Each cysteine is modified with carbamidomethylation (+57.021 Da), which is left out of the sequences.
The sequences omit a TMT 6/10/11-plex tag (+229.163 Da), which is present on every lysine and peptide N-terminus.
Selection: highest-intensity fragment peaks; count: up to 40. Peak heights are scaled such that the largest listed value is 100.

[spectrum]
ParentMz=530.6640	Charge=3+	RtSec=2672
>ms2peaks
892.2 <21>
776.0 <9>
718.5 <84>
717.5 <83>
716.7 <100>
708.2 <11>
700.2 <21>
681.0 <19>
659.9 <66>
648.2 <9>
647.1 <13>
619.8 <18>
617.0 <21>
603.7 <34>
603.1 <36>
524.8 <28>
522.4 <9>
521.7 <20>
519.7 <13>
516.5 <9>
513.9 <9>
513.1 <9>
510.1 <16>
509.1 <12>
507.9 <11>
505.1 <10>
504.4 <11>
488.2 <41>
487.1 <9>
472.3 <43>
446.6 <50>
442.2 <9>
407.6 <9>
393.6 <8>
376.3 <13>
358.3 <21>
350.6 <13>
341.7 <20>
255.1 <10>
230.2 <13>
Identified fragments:
255.1 y2-NH3
358.3 b1 or b2++
472.3 b4++
521.7 b5++
524.8 precursor-H2O+++
603.1 b6++
617.0 y8++
659.9 b7++
Top candidate: QKVEVYLPR (99%)
Molecular formula: C68[13C]8H126N16[15N]2O18
Theoretical neutral mass: 1588.9707 Da
Mass error: -0.3 ppm
Share of listed intensity explained: 25%
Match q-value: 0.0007
From protein: Neuroserpin (Serpini1, O35684)
Taxon: Mus musculus

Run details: The specimen is from Mus musculus. The protease here was trypsin. Fragmentation technique: CID. MS2 resolution: low (0.5 m/z tolerance).